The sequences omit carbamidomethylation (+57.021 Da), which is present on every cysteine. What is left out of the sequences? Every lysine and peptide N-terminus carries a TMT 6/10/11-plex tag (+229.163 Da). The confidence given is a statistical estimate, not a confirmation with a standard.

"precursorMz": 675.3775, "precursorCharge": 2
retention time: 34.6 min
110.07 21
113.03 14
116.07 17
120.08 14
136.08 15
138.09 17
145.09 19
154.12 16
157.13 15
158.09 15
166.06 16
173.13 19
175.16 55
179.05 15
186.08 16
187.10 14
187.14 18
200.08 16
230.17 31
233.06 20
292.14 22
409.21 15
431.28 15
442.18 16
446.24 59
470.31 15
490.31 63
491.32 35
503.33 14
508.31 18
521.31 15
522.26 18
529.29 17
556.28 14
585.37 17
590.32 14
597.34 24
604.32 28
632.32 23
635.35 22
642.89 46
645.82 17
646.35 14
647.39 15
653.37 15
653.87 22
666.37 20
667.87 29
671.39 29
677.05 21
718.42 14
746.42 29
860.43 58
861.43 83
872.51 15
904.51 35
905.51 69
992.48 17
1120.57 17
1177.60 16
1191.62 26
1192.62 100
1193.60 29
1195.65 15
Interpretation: TDWLDNK
Confidence in the match: medium
Next best: none
Ions assigned:
230.17: intact tag
446.24: b2
490.31: y2
604.32: a3
632.32: b3
666.37: prec-H2O 2+
718.42: y4
860.43: b5
904.51: y5

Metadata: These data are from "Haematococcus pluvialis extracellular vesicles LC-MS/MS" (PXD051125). EVs isolated from culture medium; proteins extracted with an exosome protein kit, reduced with DTT, alkylated with iodoacetamide, trypsin digested, C18 desalted, TMT labelled, HPLC fractionated, LC-MS/MS, MaxQuant. Sample details: organism: Haematococcus pluvialis; material: extracellular vesicles from culture medium; treatment: high light (350 µmol/m2/s) and sodium acetate (45 mM) stress; extract: exosome protein extraction kit, tryptic peptides; method: TMT labelling, HPLC fractionation, LC-MS/MS. The proteins had been digested by trypsin.